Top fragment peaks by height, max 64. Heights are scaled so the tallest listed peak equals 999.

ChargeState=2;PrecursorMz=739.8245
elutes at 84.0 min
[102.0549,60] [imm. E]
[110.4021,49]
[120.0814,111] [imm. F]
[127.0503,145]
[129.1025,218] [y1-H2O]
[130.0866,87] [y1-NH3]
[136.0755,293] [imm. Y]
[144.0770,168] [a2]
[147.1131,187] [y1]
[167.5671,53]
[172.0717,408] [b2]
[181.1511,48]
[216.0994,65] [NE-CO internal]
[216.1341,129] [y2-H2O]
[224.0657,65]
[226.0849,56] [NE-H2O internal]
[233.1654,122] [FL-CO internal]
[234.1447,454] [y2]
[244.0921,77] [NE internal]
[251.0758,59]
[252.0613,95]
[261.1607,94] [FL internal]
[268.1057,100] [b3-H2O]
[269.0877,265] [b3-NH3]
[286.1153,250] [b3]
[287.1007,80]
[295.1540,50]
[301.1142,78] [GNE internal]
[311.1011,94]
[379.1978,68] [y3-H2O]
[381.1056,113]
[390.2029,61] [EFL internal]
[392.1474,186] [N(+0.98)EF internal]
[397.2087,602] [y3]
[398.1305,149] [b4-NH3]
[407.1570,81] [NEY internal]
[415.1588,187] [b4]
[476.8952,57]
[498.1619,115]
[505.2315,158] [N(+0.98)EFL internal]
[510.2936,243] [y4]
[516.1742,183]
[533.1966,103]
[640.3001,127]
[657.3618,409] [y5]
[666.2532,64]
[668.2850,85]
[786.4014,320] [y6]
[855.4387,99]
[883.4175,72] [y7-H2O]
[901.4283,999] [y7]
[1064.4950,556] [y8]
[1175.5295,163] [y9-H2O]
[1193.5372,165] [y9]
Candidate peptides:
  NGNEYN(+0.98)EFLYSK | secure
PTMs: deamidation on N6; Chemical formula: C66H91N15O24; Theoretical neutral mass: 1477.6361 Da; Share of listed intensity explained: 82%; Bond coverage: 10 of 11; From protein: Cytochrome b-c1 complex subunit 8, mitochondrial (QCR8, P08525); Position in protein: 72-83; Protein's organism: Saccharomyces cerevisiae; Observed mass: 1477.634 Da

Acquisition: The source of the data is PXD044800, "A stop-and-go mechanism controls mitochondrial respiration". The sample derives from Saccharomyces cerevisiae. Sample conditions: material: mitochondria. Digestion protease: trypsin. For these measurements the instrument was Orbitrap Exploris 480.